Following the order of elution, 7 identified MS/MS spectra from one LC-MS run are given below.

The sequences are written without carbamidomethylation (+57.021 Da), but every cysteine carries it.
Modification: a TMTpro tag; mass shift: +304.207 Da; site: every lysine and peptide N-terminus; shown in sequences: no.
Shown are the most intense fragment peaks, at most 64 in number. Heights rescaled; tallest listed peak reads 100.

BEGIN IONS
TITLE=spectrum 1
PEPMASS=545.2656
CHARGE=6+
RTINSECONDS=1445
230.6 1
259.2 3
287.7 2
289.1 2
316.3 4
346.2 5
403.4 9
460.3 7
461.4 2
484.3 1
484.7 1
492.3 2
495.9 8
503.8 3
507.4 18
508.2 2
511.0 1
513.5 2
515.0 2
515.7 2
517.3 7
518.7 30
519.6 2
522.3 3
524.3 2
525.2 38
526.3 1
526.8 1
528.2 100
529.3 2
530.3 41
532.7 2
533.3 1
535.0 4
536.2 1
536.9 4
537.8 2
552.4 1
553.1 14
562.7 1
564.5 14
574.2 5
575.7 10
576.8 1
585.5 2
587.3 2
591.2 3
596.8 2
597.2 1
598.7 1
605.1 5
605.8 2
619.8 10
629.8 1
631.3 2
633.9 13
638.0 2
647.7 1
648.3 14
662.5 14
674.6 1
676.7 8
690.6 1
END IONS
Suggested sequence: AHTPTPGIYMGRPTHSGGGGGGGGGGGGGGGGGGGR
Assignment confidence: 0.90
Peaks accounted for:
259.2 → y7^2
287.7 → y8^2
289.1 → y3
346.2 → y4
403.4 → y5
460.3 → y6
461.4 → y6 M+1
517.3 → y7
574.2 → y8

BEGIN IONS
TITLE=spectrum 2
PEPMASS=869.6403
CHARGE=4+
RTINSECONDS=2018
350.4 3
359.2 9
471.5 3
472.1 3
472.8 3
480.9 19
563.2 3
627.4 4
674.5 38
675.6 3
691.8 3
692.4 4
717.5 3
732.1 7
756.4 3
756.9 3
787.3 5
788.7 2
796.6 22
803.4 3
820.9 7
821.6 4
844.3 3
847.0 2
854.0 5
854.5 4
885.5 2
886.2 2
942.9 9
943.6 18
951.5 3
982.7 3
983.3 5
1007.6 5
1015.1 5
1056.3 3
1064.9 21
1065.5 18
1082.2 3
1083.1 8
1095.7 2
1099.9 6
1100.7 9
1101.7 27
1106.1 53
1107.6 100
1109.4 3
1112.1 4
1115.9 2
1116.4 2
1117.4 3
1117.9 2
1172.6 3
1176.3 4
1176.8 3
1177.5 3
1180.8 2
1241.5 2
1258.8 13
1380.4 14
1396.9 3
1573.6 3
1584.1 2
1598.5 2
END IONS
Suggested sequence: EKEEEEEEEDEDASGGDQDQEERR
Assignment confidence: 0.99
Peaks accounted for:
359.2 → y5^2
480.9 → y7^2
627.4 → b5^2
674.5 → y12^2
717.5 → y5
732.1 → y13^2
756.4 → b7^2
796.6 → y14^2
820.9 → b8^2
854.0 → y15^2
885.5 → b9^2
942.9 → b10^2
1007.6 → b11^2
1064.9 → b12^2
1100.7 → b13^2
1107.6 → b4-NH3
1112.1 → y19^2
1258.8 → b17^2
1380.4 → b19^2

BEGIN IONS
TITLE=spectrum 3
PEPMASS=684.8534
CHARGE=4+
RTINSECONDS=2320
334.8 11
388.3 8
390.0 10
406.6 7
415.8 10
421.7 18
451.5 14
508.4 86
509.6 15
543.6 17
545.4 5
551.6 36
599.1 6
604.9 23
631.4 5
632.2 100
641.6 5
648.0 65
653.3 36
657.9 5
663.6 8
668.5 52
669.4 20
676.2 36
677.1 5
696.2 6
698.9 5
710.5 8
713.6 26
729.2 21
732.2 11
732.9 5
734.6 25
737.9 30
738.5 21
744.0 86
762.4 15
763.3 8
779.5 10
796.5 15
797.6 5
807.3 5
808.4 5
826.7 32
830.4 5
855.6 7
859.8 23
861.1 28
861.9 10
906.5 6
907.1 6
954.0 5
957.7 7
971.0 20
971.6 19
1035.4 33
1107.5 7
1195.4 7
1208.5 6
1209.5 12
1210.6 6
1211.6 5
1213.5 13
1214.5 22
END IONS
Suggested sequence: THTGEKPYECEQCGK
Assignment confidence: 0.99
Peaks accounted for:
334.8 → y3^2
415.8 → b5^2
451.5 → y1
508.4 → y2
509.6 → y2 M+1
543.6 → b2 or y6^2
551.6 → b9^3
604.9 → b10^3
632.2 → b6^2
648.0 → b11^3
668.5 → y3
669.4 → y3 M+1
732.2 → y13^3
737.9 → y9^2
744.0 → b13^3
762.4 → b8^2
779.5 → y4-NH3
796.5 → y4
797.6 → y4 M+1
826.7 → b9^2
830.4 → b5
906.5 → b10^2
954.0 → y10^2
971.0 → b11^2
1035.4 → b12^2
1214.5 → y7

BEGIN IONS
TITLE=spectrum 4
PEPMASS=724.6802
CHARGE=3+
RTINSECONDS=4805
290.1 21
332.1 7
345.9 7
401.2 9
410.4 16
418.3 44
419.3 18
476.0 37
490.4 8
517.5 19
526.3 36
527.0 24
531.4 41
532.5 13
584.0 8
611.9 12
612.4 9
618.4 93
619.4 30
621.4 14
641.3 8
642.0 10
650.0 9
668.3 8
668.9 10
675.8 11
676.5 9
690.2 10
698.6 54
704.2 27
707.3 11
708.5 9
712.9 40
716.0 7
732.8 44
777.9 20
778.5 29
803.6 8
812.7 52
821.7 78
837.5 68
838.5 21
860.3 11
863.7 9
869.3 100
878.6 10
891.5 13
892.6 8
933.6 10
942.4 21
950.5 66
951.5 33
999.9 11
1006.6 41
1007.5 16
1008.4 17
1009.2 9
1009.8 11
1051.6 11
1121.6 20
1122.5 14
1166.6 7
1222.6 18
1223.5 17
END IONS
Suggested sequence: GQMSEITDDCLSLQDR
Assignment confidence: 0.99
Peaks accounted for:
290.1 → y2
418.3 → y3
490.4 → b2
531.4 → y4
532.5 → y4 M+1
584.0 → b8^2
611.9 → y10^2
618.4 → y5
619.4 → y5 M+1
621.4 → b3
641.3 → b9^2
668.3 → y11^2
732.8 → y12^2
777.9 → b11^2
812.7 → b12-H2O^2
821.7 → b12^2
837.5 → b5
838.5 → b5 M+1
891.5 → y7
892.6 → y7 M+1
942.4 → b14^2
950.5 → b6
951.5 → b6 M+1
1006.6 → y8
1007.5 → y8 M+1
1051.6 → b7
1121.6 → y9
1122.5 → y9 M+1
1166.6 → b8
1222.6 → y10
1223.5 → y10 M+1

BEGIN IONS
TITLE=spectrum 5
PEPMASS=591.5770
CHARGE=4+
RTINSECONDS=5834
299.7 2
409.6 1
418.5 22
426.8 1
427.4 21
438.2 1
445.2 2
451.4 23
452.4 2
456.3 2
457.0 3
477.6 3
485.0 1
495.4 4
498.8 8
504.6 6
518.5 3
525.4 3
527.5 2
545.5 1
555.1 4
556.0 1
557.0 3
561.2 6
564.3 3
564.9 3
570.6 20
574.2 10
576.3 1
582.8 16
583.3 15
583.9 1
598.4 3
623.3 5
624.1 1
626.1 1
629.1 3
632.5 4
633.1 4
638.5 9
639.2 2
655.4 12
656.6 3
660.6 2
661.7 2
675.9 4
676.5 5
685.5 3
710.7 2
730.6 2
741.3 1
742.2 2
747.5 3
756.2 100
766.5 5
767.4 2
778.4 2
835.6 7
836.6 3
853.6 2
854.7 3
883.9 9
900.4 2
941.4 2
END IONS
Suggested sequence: RTIQFVDWCPTGFK
Assignment confidence: 0.99
Peaks accounted for:
427.4 → y5^2
451.4 → y1
452.4 → y1 M+1
582.8 → b7^2
598.4 → y2
638.5 → y3-NH3
655.4 → y3
656.6 → y3 M+1
756.2 → b9^2
835.6 → y5-H2O
836.6 → y5-H2O M+1
853.6 → y5
883.9 → b12^2

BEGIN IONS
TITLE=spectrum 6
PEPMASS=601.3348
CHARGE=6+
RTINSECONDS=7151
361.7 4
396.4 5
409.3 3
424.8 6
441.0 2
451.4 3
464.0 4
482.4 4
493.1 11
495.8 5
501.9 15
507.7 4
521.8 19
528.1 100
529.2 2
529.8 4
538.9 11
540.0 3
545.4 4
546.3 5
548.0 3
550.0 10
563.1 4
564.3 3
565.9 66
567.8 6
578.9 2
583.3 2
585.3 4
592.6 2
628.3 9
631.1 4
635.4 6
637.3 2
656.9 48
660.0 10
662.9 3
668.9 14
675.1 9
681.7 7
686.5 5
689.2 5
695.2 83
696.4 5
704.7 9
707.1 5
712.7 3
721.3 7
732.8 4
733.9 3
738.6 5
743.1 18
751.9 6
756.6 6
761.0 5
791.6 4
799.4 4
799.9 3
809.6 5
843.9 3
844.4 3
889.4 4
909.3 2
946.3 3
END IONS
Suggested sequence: DGSASGTTLLEALDCILPPTRPTDKPLR
Assignment confidence: 0.90
Peaks accounted for:
564.3 → b3
565.9 → y7^2
635.4 → b4
656.9 → y14^3
668.9 → b11^2
695.2 → y15^3
743.1 → y10^2

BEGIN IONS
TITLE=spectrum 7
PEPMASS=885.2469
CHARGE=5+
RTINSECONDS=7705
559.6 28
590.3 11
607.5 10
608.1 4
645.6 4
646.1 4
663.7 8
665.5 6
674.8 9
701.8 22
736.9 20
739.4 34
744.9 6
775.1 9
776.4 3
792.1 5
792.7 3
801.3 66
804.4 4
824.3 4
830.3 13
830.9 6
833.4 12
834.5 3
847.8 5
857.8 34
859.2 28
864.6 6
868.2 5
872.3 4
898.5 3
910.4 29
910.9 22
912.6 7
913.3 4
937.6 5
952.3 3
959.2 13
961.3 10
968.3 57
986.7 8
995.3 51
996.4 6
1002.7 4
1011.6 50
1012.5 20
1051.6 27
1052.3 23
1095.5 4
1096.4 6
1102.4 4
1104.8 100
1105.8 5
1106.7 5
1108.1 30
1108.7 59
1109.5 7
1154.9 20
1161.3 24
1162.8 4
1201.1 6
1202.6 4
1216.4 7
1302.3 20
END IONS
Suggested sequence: IMRPTDVPDTGLLCDLLWSDPDKDVQGWGENDR
Assignment confidence: 0.99
Peaks accounted for:
559.6 → b7^2
590.3 → y5
736.9 → y16^3
776.4 → y6
801.3 → b12^2
833.4 → y7
834.5 → y7 M+1
857.8 → b13^2
910.4 → y13^2
961.3 → y8
968.3 → y14^2
995.3 → b15^2
1011.6 → y15^2
1051.6 → b16^2
1104.8 → y16^2
1108.1 → b17^2
1154.9 → b25^3
1161.3 → y17^2
1201.1 → b18^2
1302.3 → b20^2

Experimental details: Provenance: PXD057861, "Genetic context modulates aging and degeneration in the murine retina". The sample was prepared from Mus musculus. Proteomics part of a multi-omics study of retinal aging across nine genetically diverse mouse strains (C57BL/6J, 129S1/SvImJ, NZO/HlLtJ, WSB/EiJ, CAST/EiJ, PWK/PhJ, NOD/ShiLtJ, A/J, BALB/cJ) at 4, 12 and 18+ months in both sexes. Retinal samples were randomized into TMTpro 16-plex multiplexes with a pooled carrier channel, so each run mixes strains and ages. The sample: material: retina; mixed conditions: nine mouse strains at 4, 12 and 18 months, both sexes, plus pooled carrier channel. The proteins had been digested by trypsin. Setup: Orbitrap Eclipse, CID. Fragment m/z values are accurate only to about 0.5.